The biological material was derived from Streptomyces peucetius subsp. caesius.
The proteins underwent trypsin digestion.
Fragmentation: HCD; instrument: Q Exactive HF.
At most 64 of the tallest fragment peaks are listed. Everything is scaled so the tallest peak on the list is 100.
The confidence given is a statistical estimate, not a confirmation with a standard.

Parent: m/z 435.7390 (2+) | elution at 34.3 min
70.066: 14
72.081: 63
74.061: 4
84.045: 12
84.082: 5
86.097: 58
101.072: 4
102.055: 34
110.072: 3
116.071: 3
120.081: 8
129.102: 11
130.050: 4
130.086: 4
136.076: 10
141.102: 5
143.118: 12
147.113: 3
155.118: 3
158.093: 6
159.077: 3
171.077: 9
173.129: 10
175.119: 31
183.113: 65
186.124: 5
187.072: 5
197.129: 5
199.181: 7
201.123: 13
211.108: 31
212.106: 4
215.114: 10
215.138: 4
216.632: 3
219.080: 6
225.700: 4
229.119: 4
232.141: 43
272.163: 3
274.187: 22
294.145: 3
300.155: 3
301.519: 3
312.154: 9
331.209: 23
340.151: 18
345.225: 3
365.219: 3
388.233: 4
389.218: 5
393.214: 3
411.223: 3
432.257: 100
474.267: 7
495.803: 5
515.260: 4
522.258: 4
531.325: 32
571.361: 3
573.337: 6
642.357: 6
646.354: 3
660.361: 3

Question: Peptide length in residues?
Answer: Its length is 8 residues.

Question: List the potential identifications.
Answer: [Gln->pyro-Glu]-QVEVTVGR (0.99)

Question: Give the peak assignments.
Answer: imm(V) = 72.081 | imm(T) = 74.061 | a1 = 84.045 | imm(Q) = 101.072 | imm(E) = 102.055 | y1-17 = 158.093 | VT-28 internal = 173.129 | y1 = 175.119 | a2 = 183.113 | VT internal = 201.123 | b2 = 211.108 | y2-17 = 215.114 | y4^2+ = 216.632 | VE internal = 229.119 | y2 = 232.141 | a3 = 312.154 | y3 = 331.209 | b3 = 340.151 | y4 = 432.257 | b5-18 = 522.258 | y5 = 531.325 | y6-18 = 642.357

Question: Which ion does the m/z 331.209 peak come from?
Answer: m/z 331.209: y3, the last 3 residues (VGR), charge 1+.

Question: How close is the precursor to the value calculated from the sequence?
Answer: Calc. m/z 435.7376, error +3.2 ppm.